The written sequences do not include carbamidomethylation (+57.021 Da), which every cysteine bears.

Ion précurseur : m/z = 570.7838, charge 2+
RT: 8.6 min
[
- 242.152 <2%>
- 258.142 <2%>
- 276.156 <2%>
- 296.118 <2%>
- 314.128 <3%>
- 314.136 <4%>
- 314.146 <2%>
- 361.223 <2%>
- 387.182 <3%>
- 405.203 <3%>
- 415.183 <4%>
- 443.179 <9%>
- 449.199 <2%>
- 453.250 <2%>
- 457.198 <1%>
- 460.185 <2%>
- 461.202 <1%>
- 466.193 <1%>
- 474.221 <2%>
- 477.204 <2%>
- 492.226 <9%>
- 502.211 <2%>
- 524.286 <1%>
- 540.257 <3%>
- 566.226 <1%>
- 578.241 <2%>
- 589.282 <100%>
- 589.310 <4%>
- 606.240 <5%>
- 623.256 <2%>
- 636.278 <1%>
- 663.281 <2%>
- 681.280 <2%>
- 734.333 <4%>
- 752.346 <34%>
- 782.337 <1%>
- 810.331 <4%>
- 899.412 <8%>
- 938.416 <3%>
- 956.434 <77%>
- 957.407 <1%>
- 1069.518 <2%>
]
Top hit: AIGFYPSEEK
Probability: 0.99
Molecular formula: C53H77N11O17 | Monoisotopic mass: 1139.5499 Da | Precursor error: +2.8 ppm | Share of listed intensity explained: 83% | Bond coverage: 8 of 9 | Source protein: Cilia- and flagella-associated protein 251 (Cfap251, E9Q743) | Position in protein: 1143-1152 | Organism: Mus musculus | Observed mass: 1139.553 Da | Stretches of unproven order: E9-K10
Assignments: y2 276.156; y3 405.203; y4 492.226; y5 589.282; y6 752.346; y7 899.412; y8 956.434; y9 1069.518; b3 242.152; y2-H2O 258.142; y3-H2O 387.182; y4-H2O 474.221; y6-H2O 734.333; y8-H2O 938.416; int(PSE) 314.136; int(PSEE) 443.179

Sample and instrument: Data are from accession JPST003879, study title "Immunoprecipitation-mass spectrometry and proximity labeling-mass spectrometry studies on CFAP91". Source organism: Mus musculus. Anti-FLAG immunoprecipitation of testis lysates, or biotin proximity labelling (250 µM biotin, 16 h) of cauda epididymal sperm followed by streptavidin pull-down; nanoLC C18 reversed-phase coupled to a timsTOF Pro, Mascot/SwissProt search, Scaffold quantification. Sample details: method: nanoLC-MS/MS, timsTOF Pro. Enzyme: trypsin.